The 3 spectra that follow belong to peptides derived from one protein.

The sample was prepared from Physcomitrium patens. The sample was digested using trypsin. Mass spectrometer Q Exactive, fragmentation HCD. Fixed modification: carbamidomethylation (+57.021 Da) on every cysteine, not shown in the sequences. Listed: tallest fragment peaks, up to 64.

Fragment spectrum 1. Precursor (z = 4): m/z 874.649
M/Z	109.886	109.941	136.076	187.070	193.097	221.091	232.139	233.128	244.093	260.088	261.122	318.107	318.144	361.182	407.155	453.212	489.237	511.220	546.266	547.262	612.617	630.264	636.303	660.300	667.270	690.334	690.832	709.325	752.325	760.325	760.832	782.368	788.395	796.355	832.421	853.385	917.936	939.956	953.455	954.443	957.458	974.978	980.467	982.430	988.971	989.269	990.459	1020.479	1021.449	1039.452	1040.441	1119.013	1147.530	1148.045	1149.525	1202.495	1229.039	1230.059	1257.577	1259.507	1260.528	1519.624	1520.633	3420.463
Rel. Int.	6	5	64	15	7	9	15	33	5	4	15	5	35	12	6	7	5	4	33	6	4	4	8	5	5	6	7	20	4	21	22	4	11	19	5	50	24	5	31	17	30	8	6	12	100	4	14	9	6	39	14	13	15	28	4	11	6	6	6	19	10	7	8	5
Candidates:
* YGSNLEHRPPPMPVSGDAAPYGYGEGSYGQEGR (prob. 99%)
Peak assignments: immonium Y = 136.08, internal DA = 187.07, a(2) = 193.10, b(2) = 221.09, y(2) = 232.14, internal PY-CO = 233.13, internal GDA = 244.09, internal SGD = 260.09, internal PY = 261.12, internal PYG = 318.14, y(3) = 361.18, internal GYGE = 407.16, y(4) = 489.24, y(10)-H2O++ = 511.22, y(5) = 546.27, y(12)++ = 630.26, internal PYGYGE = 667.27, b(12)++ = 690.33, b(12)++ isotope = 690.83, y(6) = 709.33, y(14)++ = 760.33, y(14)++ isotope = 760.83, b(14)++ = 788.40, y(7) = 796.36, y(8) = 853.39, b(17)++ = 917.94, b(18)++ = 953.46, b(8) = 957.46, b(19)-NH3++ = 980.47, y(9) = 982.43, b(19)++ = 988.97, y(10)-H2O = 1021.45, y(10) = 1039.45, b(21)++ = 1119.01, b(22)++ = 1147.53, y(11) = 1202.50, b(24)++ = 1257.58, y(12) = 1259.51, y(14) = 1519.62, y(14) isotope = 1520.63

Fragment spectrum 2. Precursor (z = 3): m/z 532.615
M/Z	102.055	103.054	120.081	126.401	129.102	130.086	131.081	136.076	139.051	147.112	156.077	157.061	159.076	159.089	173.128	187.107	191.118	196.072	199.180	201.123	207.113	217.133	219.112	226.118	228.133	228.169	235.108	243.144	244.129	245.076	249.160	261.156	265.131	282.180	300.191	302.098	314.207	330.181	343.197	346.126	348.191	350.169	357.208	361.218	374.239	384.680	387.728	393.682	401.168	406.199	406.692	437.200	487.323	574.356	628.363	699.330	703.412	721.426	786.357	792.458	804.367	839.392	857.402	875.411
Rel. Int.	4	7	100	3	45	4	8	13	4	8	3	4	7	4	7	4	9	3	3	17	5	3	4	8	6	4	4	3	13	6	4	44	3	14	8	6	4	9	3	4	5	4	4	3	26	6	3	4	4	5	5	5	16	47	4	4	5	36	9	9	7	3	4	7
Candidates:
* VKDETGSSAFSLINK (prob. 99%)
Peak assignments: immonium E = 102.06, immonium F = 120.08, y(1)-H2O = 129.10, y(1)-NH3 = 130.09, y(2)++ = 131.08, y(1) = 147.11, internal TG = 159.08, internal SL-CO = 173.13, internal AF-CO = 191.12, internal SL = 201.12, internal FS-CO = 207.11, internal AF = 219.11, internal IN = 228.13, b(2) = 228.17, internal FS = 235.11, y(2)-H2O = 243.14, y(2)-NH3 = 244.13, internal DE = 245.08, y(2) = 261.16, internal SLI = 314.21, internal FSL-H2O = 330.18, b(3) = 343.20, internal DET = 346.13, internal FSL = 348.19, b(7)-H2O++ = 350.17, y(3)-NH3 = 357.21, y(6)++ = 361.22, y(3) = 374.24, y(7)-H2O++ = 387.73, b(8)-H2O++ = 393.68, y(4) = 487.32, y(5) = 574.36, b(7)-H2O = 699.33, y(6)-H2O = 703.41, y(6) = 721.43, b(8)-H2O = 786.36, y(7) = 792.46, b(8) = 804.37, b(9)-H2O = 857.40, b(9) = 875.41

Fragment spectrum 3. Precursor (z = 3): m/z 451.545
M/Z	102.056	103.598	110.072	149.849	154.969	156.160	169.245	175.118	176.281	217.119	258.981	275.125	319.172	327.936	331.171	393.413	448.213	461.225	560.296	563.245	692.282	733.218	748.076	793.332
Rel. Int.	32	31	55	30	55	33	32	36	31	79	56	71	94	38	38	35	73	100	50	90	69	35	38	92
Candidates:
* HHSVVTEDEGSR (prob. 99%)
Peak assignments: immonium E = 102.06, immonium H = 110.07, y(1) = 175.12, b(2) = 275.13, y(3) = 319.17, b(6)++ = 331.17, y(4) = 448.21, b(4) = 461.23, b(5) = 560.30, y(5) = 563.25, y(6) = 692.28, y(7) = 793.33

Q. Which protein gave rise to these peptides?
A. Uncharacterized protein (LOC112280399, A0A7I4DE27).

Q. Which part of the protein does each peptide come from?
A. YGSNLEHRPPPMPVSGDAAPYGYGEGSYGQEGR (37-69), HHSVVTEDEGSR (107-118), VKDETGSSAFSLINK (171-185).

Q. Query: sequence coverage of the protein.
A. Coverage = 60/293 residues = 20%.